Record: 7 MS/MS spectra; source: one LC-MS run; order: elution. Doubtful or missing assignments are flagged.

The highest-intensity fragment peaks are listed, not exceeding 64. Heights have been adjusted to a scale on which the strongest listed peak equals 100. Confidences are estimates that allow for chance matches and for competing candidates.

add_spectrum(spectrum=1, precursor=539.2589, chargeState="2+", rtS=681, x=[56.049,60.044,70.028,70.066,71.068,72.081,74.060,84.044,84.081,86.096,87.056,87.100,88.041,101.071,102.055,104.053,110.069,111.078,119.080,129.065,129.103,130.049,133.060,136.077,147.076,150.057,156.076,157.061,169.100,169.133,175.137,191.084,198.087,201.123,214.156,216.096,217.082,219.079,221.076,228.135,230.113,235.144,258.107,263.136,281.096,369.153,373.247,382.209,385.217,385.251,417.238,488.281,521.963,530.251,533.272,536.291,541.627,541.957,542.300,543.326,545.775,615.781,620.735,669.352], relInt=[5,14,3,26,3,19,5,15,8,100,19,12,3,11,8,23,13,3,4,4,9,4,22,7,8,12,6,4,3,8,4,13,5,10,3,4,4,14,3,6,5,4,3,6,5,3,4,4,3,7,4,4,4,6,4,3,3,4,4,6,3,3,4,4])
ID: no reliable match
Precursor neutral mass: 1076.503 Da

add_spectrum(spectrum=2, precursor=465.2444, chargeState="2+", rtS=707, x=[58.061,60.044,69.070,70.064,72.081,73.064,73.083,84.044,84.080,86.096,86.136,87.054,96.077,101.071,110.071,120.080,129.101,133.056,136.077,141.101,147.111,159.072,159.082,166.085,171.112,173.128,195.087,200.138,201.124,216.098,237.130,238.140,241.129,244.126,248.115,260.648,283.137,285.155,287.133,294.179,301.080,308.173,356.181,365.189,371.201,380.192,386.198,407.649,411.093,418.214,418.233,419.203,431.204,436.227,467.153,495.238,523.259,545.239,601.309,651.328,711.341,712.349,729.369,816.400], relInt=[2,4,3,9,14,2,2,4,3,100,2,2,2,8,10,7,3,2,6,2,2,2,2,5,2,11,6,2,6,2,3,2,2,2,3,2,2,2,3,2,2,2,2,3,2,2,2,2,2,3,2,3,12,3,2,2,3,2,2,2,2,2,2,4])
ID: ISQAVHGAF [tentative, 55%]
Precursor neutral mass: 928.474 Da
Peak assignments:
  60.044 immonium S
  72.081 immonium V
  73.083 immonium V isotope
  84.044 immonium Q-NH3
  86.096 immonium L/I
  101.071 immonium Q
  110.071 immonium H
  120.080 immonium F
  166.085 y1
  171.112 int. AV
  173.128 a2
  195.087 int. HG
  201.124 b2
  216.098 int. SQ
  287.133 int. SQA
  308.173 int. AVH
  365.189 y7++
  431.204 y4
  436.227 int. QAVH
  601.309 y6
  712.349 y7-NH3
  729.369 y7
  816.400 y8

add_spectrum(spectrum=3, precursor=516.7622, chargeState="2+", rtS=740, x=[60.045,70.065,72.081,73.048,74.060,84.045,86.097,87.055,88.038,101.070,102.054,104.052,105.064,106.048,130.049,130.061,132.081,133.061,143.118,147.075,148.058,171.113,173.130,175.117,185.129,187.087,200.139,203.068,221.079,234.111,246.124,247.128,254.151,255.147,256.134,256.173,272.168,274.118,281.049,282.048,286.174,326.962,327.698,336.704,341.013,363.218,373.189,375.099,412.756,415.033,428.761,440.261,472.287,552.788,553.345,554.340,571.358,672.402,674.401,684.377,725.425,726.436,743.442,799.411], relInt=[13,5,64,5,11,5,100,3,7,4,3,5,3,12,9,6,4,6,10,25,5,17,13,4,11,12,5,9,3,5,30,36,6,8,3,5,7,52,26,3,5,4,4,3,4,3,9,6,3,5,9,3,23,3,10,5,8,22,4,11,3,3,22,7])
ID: RVPSLMDSQ [leaning, 70%]
Precursor neutral mass: 1031.510 Da
Peak assignments:
  60.045 immonium S
  70.065 immonium P
  72.081 immonium V
  84.045 immonium Q-NH3
  86.097 immonium L/I
  88.038 immonium D
  101.070 immonium Q
  104.052 immonium M
  130.049 y1-NH3
  147.075 y1
  234.111 y2
  256.173 b2
  440.261 b4
  553.345 b5
  684.377 b6
  799.411 b7

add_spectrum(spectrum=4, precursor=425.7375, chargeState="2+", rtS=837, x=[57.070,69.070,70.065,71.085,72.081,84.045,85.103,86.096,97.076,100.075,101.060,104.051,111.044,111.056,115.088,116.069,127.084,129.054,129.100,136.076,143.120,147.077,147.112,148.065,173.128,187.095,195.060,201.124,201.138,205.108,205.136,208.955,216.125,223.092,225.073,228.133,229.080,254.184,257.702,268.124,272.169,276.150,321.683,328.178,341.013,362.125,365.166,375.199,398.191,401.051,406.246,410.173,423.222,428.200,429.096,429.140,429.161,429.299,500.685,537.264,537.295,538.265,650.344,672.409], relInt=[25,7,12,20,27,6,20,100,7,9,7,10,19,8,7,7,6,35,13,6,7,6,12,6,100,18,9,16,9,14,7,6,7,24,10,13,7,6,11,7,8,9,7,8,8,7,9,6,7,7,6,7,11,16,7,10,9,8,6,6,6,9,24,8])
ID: SIINFEK [leaning, 75%]
Precursor neutral mass: 849.460 Da
Peak assignments:
  84.045 immonium E-H2O
  86.096 immonium L/I
  129.100 y1-H2O
  147.112 y1
  173.128 a2
  201.124 b2
  276.150 y2
  375.199 int. INF
  423.222 y3
  537.264 y4
  650.344 y5

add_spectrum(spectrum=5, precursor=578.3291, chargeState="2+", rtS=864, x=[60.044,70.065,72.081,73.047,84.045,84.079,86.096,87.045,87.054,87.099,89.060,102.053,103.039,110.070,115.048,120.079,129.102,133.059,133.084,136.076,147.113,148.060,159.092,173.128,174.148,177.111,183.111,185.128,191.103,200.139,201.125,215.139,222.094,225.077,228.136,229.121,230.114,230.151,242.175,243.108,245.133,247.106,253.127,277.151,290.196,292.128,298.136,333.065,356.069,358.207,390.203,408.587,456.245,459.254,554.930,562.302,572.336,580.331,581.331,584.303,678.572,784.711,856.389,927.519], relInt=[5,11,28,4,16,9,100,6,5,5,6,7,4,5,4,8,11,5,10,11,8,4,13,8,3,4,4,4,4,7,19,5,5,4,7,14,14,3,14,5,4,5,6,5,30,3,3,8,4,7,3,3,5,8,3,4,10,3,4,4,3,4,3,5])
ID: DILNQITKPN [fairly confident, 90%]
Elemental formula: C50H86N14O17 | Backbone bonds with an ion: 7 of 9 | Precursor neutral mass: 1154.644 Da | Peptide ends: one end was not made by the enzyme
Peak assignments:
  70.065 immonium P
  84.045 immonium Q-NH3
  84.079 immonium K-NH3
  86.096 immonium L/I
  87.054 immonium N
  87.099 immonium L/I isotope
  133.059 y1
  201.125 a2
  229.121 b2
  230.114 y2
  358.207 y3
  456.245 b4
  459.254 y4
  572.336 y5
  584.303 b5
  927.519 y8

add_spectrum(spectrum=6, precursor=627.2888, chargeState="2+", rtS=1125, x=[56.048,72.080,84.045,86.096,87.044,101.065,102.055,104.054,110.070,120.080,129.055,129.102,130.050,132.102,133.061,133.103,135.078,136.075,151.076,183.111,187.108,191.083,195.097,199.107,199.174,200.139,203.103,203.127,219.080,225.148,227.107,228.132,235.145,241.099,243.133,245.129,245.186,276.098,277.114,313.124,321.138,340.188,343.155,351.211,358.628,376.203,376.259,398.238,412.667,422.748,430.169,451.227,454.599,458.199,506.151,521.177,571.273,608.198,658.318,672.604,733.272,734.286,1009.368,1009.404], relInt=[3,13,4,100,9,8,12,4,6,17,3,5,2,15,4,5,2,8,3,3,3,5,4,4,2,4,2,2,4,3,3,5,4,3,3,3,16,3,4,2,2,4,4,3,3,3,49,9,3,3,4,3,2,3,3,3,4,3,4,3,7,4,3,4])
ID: NLQM[+15.9949]DDFELL [doubtful, 35%]
Precursor neutral mass: 1252.563 Da
Peak assignments:
  84.045 immonium E-H2O
  86.096 immonium L/I
  102.055 immonium E
  104.054 immonium M
  120.080 immonium F
  132.102 y1
  200.139 a2
  228.132 b2
  245.186 y2
  506.151 int. QM[+15.9949]DD
  733.272 b6
  1009.404 b8

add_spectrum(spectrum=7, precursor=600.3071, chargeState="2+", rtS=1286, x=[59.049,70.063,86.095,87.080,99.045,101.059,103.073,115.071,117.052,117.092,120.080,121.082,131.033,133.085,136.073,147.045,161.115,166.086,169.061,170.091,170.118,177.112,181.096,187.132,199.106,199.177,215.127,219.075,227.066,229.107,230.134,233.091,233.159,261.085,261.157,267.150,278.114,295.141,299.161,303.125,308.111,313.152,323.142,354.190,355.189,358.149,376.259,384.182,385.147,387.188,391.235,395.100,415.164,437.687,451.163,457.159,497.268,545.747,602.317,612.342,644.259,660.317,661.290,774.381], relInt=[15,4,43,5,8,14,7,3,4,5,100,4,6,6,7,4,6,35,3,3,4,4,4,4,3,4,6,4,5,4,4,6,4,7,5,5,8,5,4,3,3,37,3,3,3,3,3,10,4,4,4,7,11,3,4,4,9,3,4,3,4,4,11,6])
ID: YNPTNAILFF [confident, 98%]
Elemental formula: C59H82N12O15 | Backbone bonds with an ion: 5 of 9 | Precursor neutral mass: 1198.600 Da | Peptide ends: one end was not made by the enzyme
Peak assignments:
  70.063 immonium P
  86.095 immonium L/I
  120.080 immonium F
  121.082 immonium F isotope
  136.073 immonium Y
  166.086 y1
  261.085 b2-NH3
  278.114 b2
  313.152 y2
  644.259 b6-NH3
  661.290 b6
  774.381 b7

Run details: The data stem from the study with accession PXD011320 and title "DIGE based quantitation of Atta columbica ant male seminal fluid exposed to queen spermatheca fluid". Protease for the digest: trypsin. Instrument = 6550 iFunnel Q-TOF LC/MS.